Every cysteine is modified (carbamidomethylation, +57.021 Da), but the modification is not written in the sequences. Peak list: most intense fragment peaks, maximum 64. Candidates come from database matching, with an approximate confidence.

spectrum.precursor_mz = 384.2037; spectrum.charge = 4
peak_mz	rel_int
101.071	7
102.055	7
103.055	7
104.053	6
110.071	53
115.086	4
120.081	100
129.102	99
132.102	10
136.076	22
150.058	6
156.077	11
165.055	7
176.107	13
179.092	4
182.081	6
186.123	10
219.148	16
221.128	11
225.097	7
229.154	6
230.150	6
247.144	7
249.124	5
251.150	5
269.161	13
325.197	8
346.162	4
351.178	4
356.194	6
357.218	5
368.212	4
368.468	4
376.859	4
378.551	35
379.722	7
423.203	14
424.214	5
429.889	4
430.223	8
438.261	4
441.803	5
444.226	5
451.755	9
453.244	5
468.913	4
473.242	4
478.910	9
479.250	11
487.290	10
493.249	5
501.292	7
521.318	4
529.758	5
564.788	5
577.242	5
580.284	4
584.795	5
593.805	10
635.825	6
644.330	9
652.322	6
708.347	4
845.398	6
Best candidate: VFTKNVHQSHSHL (firm)
PTMs: none
Formula: C68H104N22O19
Mass error: +0.6 ppm
Share of listed intensity explained: 49%
Protein: High affinity cAMP-specific and IBMX-insensitive 3',5'-cyclic phosphodiesterase 8B (PDE8B, O95263)
Protein's organism: Homo sapiens
Matched peaks: 132.102 -> y1, 269.161 -> y2, 356.194 -> y3, 493.249 -> y4, 580.284 -> y5, 708.347 -> y6, 845.398 -> y7, 423.203 -> y7²⁺, 529.758 -> y9²⁺, 593.805 -> y10²⁺, 644.330 -> y11²⁺, 429.889 -> y11³⁺, 478.910 -> y12³⁺, 247.144 -> b2, 251.150 -> y2-H2O, 346.162 -> y6-NH3²⁺, 584.795 -> y10-H2O²⁺, 635.825 -> y11-NH3²⁺, 219.148 -> a2, 221.128 -> int. FT-CO, 225.097 -> int. SH, 230.150 -> int. TK, 249.124 -> int. FT, 351.178 -> int. NVH, 101.071 -> imm Q, 110.071 -> imm H, 120.081 -> imm F, 479.250 -> y12³⁺ iso1

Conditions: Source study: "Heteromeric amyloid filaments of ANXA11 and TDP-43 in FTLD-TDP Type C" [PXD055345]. The sample was obtained from Homo sapiens. Recorded for this sample: material: prefrontal cortex, sarkosyl-insoluble filament extract; clinical group: FTLD-TDP type C; extract: sarkosyl-insoluble, chymotrypsin digest; fraction: 4. The protease here was chymotrypsin. Run on Q Exactive Plus, fragmented with HCD.